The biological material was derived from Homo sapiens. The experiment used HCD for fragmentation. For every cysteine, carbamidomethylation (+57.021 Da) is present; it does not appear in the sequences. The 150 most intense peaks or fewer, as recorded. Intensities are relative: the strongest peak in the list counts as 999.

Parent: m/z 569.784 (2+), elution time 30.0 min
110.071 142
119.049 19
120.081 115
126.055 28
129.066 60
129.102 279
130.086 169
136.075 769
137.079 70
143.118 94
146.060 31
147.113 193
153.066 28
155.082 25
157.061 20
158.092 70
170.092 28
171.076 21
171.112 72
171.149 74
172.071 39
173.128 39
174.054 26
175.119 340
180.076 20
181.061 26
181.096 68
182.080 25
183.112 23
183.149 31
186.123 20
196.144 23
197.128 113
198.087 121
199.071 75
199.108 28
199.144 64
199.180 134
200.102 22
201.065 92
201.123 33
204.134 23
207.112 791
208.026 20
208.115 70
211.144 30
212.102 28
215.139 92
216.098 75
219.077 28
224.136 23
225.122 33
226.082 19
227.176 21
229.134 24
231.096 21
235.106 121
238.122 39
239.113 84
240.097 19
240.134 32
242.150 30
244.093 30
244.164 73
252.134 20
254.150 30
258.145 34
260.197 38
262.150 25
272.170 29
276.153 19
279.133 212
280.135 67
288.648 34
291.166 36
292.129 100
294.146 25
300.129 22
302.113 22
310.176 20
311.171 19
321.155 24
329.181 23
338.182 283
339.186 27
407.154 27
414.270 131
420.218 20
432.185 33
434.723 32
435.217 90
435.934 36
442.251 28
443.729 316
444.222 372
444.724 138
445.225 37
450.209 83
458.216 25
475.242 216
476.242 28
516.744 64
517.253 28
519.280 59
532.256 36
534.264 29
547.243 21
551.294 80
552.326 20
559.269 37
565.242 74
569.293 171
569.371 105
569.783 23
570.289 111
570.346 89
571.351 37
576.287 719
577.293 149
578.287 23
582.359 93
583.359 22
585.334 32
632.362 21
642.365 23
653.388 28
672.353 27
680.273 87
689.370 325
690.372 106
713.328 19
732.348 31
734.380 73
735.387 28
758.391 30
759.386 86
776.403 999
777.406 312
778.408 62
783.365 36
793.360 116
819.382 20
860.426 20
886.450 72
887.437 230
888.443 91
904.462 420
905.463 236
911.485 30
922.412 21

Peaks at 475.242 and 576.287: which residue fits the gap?
The interval measures 101.045 and matches threonine (T), residue mass 101.048.

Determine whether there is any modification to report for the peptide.
No reportable modification.

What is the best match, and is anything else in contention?
AYQSITHYR [firm]

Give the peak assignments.
imm(H): 110.071
imm(Y): 136.075
imm(Y) 13C: 137.079
y1-NH3: 158.092
internal-SI-CO: 173.128
y1: 175.119
internal-SI-H2O: 183.112
internal-IT-H2O: 197.128
internal-QS-H2O: 198.087
internal-SI: 201.123
a2: 207.112
a2 13C: 208.115
internal-IT: 215.139
internal-QS: 216.098
b2: 235.106
internal-TH: 239.113
y4++: 288.648
internal-YQ: 292.129
internal-QSI-H2O: 311.171
y2-NH3: 321.155
internal-QSI: 329.181
y2: 338.182
y2 13C: 339.186
b4-H2O: 432.185
y7-H2O++: 443.729
y7-NH3++: 444.222
y7-NH3++ 13C: 444.724
y7-NH3++ 13C2: 445.225
y3-NH3: 458.216
y3: 475.242
y3 13C: 476.242
y8++: 534.264
p++: 569.783
y4: 576.287
y4 13C: 577.293
y5: 689.370
y5 13C: 690.372
y6-H2O: 758.391
y6: 776.403
y6 13C: 777.406
y6 13C2: 778.408
y7-H2O: 886.450
y7-NH3: 887.437
y7-NH3 13C: 888.443
y7: 904.462
y7 13C: 905.463